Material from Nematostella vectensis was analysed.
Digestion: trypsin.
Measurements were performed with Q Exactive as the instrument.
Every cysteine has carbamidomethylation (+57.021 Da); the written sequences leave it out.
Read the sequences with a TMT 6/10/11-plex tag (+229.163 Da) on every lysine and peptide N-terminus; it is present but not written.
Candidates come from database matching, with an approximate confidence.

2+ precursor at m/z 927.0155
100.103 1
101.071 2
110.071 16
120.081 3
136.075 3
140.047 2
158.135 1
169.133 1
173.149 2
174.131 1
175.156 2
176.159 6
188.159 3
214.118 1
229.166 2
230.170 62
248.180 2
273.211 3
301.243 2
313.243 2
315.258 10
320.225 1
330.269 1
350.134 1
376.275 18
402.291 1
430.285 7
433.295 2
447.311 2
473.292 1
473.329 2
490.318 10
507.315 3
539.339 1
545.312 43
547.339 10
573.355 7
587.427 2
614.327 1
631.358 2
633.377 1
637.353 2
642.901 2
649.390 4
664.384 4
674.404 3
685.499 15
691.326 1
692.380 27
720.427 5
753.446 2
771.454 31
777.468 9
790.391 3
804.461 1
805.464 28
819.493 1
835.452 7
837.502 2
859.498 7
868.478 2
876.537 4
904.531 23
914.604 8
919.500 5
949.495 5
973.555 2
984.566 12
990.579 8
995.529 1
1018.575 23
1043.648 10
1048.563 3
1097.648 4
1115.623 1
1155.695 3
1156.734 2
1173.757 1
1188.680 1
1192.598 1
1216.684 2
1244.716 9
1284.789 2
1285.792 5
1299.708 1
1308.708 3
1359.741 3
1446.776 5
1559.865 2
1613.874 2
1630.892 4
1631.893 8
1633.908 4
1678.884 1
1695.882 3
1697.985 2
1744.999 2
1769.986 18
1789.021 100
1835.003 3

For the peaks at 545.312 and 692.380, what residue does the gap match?
Observed 147.068, residue mass 147.068, matched to phenylalanine (F).

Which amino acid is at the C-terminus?
The residue is lysine (K).

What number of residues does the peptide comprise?
The peptide has 12 residues.

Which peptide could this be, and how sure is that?
1. LSDFIVNPTM[+15.9949]NK (prob. 0.99)

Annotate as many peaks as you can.
230.170 → tag ion
545.312 → b3
771.454 → y5-CH4SO
805.464 → b5
692.380 → b4
904.531 → b6
1018.575 → b7
376.275 → y1
984.566 → y7-CH4SO
315.258 → a1
490.318 → y2
1244.716 → y9-CH4SO
777.468 → a5
990.579 → a7
573.355 → y3-CH4SO
430.285 → b2
835.452 → y5
1446.776 → y11-CH4SO
949.495 → y6
876.537 → a6
664.384 → a4
1097.648 → y8-CH4SO
1048.563 → y7
674.404 → y4-CH4SO
120.081 → immonium F
1359.741 → y10-CH4SO
1308.708 → y9
1216.684 → b9
637.353 → y3
1299.708 → b10-CH4SO
473.292 → y2-NH3
1188.680 → a9
402.291 → a2
1115.623 → b8
350.134 → internal SDF

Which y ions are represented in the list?
y1, y2, y3, y5, y6, y7 and y9.

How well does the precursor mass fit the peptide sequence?
Calculated m/z: 927.0158; error: -0.3 ppm.